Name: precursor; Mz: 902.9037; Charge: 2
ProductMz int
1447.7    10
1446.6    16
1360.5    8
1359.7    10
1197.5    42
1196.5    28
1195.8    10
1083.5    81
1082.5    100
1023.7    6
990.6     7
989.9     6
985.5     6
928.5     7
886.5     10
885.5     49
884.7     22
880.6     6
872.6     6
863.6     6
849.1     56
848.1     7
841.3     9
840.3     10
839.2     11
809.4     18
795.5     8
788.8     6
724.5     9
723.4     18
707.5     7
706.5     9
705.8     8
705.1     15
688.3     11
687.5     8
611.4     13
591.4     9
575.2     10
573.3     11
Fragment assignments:
611.4 y5
841.3 y7 +DD
928.5 y8 +S
985.5 y9 +G
1082.5 y10 +P
1196.5 y11 +N
1359.7 y12 +Y
1446.6 y13 +S
723.4 b7
591.4 b6-18
706.5 b7-17
724.5 b7 isotope
1083.5 y10 isotope
1360.5 y12 isotope
1447.7 y13 isotope
Sequence: STGLSYNPGSDDGPFYK
Conf.: 0.99
Precursor mass error: -1.3 ppm
Cleavages seen: 8 of 16
Measured neutral mass: 1803.793 Da

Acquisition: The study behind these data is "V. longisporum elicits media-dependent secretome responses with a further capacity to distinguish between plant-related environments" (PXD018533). The sample was prepared from Verticillium longisporum. The sample: strain: Vl43; material: culture supernatant (exoproteome); medium: simulated xylem medium; time: 4 days in test medium after 4 days pre-culture. The digestion used trypsin. Acquisition details: instrument LTQ Orbitrap Velos, fragmentation CID. Fragments were measured at unit resolution, so match them within 0.5 m/z.